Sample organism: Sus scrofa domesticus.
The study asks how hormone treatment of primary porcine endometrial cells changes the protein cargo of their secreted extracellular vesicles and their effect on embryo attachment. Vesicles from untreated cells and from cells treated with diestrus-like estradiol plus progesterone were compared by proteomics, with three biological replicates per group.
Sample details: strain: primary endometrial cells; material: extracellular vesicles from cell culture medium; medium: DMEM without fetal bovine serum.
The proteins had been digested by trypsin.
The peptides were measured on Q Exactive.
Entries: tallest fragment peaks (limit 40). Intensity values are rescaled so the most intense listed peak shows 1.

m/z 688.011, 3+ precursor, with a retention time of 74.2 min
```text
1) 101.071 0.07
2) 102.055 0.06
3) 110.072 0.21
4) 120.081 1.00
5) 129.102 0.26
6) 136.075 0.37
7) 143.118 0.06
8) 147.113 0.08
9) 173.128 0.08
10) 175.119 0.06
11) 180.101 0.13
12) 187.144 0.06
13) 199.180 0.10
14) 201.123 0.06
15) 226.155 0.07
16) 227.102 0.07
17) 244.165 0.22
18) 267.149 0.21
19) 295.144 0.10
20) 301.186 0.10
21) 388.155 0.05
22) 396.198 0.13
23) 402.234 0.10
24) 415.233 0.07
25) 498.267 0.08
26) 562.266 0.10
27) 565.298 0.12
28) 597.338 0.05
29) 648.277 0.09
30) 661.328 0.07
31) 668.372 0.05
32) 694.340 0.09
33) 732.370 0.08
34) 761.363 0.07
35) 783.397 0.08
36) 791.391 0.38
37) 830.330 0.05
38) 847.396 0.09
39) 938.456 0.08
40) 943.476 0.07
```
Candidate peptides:
- IM(ox)YSHLISYFPEYTGPK (prob. 0.90)
Modified residues: oxidation on M2 | Formula: C98H140N20O27S | Cleavages seen: 10 of 16 | Neutral mass: 2061.011 Da | Order taken from the database: I1-H5, I7-Y9
Explained peaks:
102.055  immonium E
110.072  immonium H
120.081  immonium F
129.102  y1-H2O
136.075  immonium Y
147.113  y1
173.128  IS-CO internal
201.123  IS internal
226.155  y2-H2O
227.102  PE internal
244.165  y2
301.186  y3
396.198  y7²⁺
402.234  y4
565.298  y5
648.277  b5
694.340  y6
761.363  b6
791.391  y7
938.456  y8
943.476  b8-H2O